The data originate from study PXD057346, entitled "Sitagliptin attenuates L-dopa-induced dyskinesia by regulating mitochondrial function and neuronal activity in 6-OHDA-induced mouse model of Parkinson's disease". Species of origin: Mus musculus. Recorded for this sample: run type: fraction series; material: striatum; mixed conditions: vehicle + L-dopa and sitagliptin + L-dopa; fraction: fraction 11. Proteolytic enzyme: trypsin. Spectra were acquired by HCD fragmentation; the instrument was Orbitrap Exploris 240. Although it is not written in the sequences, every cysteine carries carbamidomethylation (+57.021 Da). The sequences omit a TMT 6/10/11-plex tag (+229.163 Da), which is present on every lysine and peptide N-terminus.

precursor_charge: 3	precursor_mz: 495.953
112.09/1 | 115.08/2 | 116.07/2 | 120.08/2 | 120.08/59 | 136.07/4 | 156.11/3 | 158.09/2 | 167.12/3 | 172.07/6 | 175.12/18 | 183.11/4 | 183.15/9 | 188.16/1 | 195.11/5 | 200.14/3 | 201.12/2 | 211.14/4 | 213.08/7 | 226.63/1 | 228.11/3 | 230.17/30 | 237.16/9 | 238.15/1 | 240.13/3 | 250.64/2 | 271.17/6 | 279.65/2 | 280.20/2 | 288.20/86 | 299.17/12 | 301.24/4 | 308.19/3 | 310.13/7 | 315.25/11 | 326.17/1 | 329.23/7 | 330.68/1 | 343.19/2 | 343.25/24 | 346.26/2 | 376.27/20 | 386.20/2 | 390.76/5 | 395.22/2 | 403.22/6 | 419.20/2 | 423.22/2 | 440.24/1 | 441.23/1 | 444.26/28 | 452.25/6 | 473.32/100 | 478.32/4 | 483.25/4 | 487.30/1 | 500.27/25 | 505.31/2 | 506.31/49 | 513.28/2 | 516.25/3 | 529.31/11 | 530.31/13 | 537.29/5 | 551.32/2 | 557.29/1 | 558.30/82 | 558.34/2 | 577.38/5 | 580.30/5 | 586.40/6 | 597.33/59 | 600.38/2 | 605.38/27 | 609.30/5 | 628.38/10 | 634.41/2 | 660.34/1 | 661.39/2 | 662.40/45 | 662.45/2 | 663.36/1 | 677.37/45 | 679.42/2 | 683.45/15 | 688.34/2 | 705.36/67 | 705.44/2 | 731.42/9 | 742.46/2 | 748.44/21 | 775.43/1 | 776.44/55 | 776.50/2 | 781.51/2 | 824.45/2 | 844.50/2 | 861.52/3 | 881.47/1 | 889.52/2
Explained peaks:
112.09,immonium R-NH3
136.07,immonium Y
158.09,y1-NH3+
175.12,y1+
230.17,intact tag
250.64,y4++
271.17,y2-NH3+
288.20,y2+
299.17,y5++
308.19,int(LPP)
310.13,int(PPD)
315.25,a1+
326.17,int(PDI)
343.25,b1+
386.20,y3-NH3+
403.22,y3+
423.22,int(LPPD)
478.32,a2+
483.25,y4-NH3+
500.27,y4+
506.31,b2+
577.38,a3+
580.30,y5-NH3+
597.33,y5+
605.38,b3+
634.41,a4+
662.40,b4+
748.44,a5+
776.44,b5+
824.45,y7+
861.52,a6+
881.47,y8+
889.52,b6+
Proposed sequence: IYVGNLPPDIR
Certainty: near certain
Modified residues: only the fixed ones
Elemental formula: C66[13C]4H113N16[15N]O18
Calculated monoisotopic mass: 1484.8554 Da
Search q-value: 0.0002
Protein: Serine/arginine-rich splicing factor 1 (Srsf1, Q6PDM2)
Observed mass: 1484.837 Da